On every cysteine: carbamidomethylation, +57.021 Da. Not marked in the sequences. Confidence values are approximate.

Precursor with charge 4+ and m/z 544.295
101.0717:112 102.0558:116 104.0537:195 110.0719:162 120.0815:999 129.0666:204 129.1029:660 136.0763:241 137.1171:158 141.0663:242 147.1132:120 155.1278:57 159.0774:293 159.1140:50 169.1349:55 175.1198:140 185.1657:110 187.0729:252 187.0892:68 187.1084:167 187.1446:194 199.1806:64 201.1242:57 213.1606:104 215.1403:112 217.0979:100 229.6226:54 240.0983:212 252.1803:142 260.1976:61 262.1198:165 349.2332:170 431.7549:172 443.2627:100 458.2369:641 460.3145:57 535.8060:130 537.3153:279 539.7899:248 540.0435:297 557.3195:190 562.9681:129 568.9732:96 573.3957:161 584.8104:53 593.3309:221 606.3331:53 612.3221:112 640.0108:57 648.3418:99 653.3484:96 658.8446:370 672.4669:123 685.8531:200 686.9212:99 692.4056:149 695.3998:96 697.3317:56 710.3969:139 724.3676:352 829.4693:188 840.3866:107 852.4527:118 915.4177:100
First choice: QQTLEDAFKIDLSVKPGER
Estimated confidence: 0.90
PTMs: none; Theoretical neutral mass: 2173.1379 Da; Species: Homo sapiens; Measured neutral mass: 2173.151 Da; Order taken from the database: E5-K9, I10-D11, L12-K15, P16-E18
Peak assignments: 101.0717 = a1 | 102.0558 = imm(E) | 120.0815 = imm(F) | 175.1198 = y1 | 229.6226 = y4^2 | 240.0983 = b2-NH3 | 443.2627 = y8^2 | 458.2369 = y4 | 539.7899 = precursor-H2O^4 | 540.0435 = precursor-NH3^4 | 557.3195 = y10^2 | 606.3331 = y16^3 | 640.0108 = y17^3 | 852.4527 = y15^2 | 915.4177 = b8-H2O

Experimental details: The sample comes from Homo sapiens. The sample: extract: whole proteome; method: triplex SILAC (light/medium/heavy), basic reversed-phase fractionation, Q Exactive; silac mix: light DMSO, medium lenalidomide 1 uM, heavy lenalidomide 10 uM; fraction: 13. Digestion: trypsin. The data were collected using HCD fragmentation.